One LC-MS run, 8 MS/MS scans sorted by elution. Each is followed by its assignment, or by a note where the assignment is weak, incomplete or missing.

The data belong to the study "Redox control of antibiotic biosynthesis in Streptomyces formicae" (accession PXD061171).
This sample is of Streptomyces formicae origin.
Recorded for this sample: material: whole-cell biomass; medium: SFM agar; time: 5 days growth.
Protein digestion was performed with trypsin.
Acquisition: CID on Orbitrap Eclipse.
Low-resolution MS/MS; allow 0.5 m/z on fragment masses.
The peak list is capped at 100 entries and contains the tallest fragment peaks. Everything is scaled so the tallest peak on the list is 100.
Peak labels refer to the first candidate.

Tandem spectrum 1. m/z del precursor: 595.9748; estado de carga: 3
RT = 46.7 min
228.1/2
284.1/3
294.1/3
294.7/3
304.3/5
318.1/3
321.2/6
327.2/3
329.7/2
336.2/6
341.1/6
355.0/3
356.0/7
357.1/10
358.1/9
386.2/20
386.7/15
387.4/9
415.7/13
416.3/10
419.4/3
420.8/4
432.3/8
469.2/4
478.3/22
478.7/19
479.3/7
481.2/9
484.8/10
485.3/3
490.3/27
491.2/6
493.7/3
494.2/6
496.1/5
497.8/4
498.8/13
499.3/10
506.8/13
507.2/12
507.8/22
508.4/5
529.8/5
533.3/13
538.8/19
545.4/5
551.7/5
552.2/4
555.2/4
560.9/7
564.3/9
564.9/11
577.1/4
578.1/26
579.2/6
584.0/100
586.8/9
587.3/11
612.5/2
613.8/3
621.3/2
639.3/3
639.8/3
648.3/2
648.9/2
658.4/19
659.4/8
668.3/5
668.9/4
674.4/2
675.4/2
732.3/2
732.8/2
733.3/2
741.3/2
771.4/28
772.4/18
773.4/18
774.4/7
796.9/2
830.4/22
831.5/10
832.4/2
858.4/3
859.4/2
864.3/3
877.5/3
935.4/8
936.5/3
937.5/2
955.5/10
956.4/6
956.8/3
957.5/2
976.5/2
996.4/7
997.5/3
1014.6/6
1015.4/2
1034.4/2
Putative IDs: not identified
Precursor neutral mass: 1784.903 Da

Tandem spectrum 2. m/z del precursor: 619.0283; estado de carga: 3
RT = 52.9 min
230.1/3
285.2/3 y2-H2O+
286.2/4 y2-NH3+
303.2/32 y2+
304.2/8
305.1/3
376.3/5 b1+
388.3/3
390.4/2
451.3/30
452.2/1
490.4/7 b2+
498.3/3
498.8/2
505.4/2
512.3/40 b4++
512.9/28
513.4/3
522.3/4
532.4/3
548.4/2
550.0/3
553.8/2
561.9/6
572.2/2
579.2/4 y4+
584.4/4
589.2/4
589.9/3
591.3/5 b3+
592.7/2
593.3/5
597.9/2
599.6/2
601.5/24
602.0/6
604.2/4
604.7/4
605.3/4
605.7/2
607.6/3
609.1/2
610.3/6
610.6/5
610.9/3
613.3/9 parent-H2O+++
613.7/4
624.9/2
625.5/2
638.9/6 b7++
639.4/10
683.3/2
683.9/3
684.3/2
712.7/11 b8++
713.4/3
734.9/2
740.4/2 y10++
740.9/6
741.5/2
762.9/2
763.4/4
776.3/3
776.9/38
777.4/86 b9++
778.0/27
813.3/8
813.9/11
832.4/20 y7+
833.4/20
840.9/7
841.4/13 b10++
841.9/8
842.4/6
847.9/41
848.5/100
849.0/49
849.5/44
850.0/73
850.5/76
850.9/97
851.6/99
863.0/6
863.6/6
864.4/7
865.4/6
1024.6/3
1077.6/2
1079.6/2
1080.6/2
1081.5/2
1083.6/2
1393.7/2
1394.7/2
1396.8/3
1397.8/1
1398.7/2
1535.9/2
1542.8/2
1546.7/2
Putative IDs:
1) (+304.21)-ANTK(+304.21)PGVFEQR	fairly confident
Formula: C70[13C]14H137N19[15N]4O23 | Calculated mass: 1854.0609 Da | Share of listed intensity explained: 20% | Precursor neutral mass: 1854.063 Da | Order not shown by the fragments: P5-V7

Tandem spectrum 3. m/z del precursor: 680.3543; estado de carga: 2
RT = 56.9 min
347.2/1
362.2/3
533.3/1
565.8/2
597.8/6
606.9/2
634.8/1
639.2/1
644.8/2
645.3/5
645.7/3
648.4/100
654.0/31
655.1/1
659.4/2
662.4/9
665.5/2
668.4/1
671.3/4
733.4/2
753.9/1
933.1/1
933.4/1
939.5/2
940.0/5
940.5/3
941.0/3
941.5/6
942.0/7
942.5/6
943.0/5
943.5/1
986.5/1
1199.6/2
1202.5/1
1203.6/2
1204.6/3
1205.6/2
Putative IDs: unidentified
Precursor neutral mass: 1358.694 Da

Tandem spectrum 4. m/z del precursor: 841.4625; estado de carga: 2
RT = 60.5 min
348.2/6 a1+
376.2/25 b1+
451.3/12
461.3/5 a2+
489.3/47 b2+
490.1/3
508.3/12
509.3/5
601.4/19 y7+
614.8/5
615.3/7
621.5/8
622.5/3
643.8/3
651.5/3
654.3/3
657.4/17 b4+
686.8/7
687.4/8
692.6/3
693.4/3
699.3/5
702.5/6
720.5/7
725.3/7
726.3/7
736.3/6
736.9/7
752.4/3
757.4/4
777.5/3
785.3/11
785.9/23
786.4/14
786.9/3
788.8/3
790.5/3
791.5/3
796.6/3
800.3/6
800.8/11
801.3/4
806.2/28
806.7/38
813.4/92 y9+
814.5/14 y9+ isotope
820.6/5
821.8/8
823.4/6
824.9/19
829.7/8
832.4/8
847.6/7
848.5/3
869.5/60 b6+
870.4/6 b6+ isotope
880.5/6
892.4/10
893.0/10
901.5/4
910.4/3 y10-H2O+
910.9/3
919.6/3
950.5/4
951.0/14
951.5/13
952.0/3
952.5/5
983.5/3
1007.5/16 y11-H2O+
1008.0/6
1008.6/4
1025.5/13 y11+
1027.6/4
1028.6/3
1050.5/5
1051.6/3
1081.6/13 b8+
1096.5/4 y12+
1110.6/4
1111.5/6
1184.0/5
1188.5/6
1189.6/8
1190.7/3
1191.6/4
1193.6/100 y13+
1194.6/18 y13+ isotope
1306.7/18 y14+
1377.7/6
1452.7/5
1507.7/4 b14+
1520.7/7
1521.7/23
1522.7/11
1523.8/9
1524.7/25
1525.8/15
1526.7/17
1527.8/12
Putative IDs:
1) (+304.21)-ALPAPDPDAAAAAAR	fairly confident
Formula: C67[13C]7H121N19[15N]2O23 | Calculated mass: 1680.9120 Da | Share of listed intensity explained: 43% | Species: Streptomyces formicae | Precursor neutral mass: 1680.910 Da | Order not shown by the fragments: P5-D6, P7-D8

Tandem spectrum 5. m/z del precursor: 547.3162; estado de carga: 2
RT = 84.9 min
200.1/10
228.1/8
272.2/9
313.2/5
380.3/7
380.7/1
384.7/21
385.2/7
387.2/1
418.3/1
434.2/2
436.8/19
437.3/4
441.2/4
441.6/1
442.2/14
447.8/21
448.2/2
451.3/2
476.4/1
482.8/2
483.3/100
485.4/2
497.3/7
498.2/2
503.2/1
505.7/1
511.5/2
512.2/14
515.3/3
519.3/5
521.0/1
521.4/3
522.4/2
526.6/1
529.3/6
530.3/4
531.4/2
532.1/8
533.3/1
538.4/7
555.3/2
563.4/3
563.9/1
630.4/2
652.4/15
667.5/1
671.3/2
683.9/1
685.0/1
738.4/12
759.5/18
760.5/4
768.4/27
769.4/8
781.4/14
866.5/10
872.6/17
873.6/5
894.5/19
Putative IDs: unknown
Precursor neutral mass: 1092.618 Da

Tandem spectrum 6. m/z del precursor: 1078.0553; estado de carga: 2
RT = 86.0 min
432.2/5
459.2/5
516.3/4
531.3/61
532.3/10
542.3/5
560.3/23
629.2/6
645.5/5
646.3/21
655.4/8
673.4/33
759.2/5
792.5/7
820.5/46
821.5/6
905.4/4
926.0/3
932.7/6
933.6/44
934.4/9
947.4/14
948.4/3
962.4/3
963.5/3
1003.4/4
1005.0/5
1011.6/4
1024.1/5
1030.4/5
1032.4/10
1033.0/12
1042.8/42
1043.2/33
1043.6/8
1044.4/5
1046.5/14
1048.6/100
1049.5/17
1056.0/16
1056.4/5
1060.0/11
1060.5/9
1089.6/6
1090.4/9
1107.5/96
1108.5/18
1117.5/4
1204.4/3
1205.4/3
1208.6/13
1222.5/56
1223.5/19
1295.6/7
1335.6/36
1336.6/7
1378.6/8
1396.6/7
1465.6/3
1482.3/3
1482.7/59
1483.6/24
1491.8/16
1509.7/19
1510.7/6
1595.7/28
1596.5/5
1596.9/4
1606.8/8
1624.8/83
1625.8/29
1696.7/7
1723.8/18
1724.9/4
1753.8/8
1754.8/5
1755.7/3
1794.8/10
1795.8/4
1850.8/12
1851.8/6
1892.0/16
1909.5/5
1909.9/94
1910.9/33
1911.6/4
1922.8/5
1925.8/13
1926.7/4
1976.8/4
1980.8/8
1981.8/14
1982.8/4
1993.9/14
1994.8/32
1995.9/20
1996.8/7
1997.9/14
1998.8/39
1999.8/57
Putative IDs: unidentified
Precursor neutral mass: 2154.096 Da

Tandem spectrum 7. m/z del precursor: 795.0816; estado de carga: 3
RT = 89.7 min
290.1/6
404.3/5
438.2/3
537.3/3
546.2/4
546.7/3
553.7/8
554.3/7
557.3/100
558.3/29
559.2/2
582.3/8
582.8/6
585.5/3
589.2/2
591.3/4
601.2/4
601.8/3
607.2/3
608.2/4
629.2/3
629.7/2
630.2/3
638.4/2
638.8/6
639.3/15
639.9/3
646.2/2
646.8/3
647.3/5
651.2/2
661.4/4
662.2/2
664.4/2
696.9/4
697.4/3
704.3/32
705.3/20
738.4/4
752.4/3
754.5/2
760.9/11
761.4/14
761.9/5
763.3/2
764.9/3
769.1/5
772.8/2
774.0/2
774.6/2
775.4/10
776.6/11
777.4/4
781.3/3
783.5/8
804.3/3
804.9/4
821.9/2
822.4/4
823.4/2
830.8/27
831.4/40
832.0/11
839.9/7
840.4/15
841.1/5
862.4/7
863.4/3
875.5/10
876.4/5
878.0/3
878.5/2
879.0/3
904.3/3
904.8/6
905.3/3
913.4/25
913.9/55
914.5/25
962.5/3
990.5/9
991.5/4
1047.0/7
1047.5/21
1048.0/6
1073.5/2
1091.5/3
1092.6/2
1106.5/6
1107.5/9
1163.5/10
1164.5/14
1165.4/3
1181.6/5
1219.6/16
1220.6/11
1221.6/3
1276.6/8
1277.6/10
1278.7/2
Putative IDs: unidentified
Precursor neutral mass: 2382.223 Da

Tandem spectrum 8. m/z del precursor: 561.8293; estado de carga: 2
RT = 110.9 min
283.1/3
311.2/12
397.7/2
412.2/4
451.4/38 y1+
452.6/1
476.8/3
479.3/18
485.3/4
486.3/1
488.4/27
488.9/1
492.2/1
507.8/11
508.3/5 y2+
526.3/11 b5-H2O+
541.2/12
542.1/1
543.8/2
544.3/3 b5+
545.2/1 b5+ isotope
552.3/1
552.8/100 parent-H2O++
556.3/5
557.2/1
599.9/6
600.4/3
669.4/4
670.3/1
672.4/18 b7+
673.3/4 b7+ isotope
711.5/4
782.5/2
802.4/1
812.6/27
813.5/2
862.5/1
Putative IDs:
1) (+42.01)-MSGILAGK(+304.21)	doubtful
Precursor neutral mass: 1121.644 Da